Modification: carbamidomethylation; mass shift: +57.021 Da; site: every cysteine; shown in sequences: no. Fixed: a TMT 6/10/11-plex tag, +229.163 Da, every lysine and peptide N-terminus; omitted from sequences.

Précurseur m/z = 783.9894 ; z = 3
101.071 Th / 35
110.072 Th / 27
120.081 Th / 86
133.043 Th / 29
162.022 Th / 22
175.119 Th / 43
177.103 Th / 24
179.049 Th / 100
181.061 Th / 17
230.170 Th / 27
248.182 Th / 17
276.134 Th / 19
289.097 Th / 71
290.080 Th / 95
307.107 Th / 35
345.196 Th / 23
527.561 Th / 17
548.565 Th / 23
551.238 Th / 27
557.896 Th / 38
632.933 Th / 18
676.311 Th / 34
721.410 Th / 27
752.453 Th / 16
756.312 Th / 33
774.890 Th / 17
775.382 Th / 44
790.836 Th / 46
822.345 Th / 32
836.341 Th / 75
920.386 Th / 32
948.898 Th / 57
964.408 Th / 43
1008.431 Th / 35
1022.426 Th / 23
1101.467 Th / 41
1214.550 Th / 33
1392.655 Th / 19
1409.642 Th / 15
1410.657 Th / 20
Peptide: AVCCEDHIHCCPAGFQC
ID confidence: very strong
Not ruled out: -
PTMs: only the fixed ones; Chemical formula: C92[13C]4H145N28[15N]O30S5; Calculated monoisotopic mass: 2348.9420 Da; Bonds covered: 9 of 16; Protein's organism: Rattus norvegicus; Observed mass: 2348.946 Da; Cleavage: one end was not made by the enzyme; Order not fixed by the main ion series: A1-D6, P12-A13
What each peak is: immonium Q 101.071, immonium H 110.072, immonium F 120.081, immonium C(cam) 133.043, y1 179.049, intact tag 230.170, int. FQ 276.134, y2-18 289.097, y2-17 290.080, y2 307.107, b7^2 551.238, b9^2 676.311, b11^2 836.341, b13^2 920.386, b14^2 948.898, b6 964.408, b15^2 1022.426, b7 1101.467, b8 1214.550

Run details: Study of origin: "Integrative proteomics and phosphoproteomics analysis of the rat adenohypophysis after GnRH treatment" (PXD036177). Sample species: Rattus norvegicus. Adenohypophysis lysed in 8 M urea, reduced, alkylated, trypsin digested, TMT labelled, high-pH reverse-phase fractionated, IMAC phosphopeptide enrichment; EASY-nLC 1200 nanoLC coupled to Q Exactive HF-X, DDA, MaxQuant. The sample was digested using trypsin. How were the ions fragmented? By HCD.